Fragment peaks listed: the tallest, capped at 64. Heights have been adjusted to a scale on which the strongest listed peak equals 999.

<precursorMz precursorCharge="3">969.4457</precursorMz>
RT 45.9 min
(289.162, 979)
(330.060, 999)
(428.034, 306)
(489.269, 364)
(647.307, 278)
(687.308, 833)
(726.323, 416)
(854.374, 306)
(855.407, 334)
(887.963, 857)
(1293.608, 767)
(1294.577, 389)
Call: LSDSHFVFYNNTTSPDGAVQHQGDNR (0.60)
Precursor neutral mass: 2905.315 Da
Peak annotations: 289.162 -> y2; 687.308 -> b6; 1293.608 -> y12; 726.323 -> y6; 854.374 -> y7; 647.307 -> y12^2

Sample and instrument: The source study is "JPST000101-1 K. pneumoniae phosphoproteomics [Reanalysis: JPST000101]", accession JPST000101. Sample species: Klebsiella pneumoniae. Experimental condition: extract: phosphopeptide enrichment. The digest was prepared with trypsin. Mass spectrometer used: TripleTOF 5600.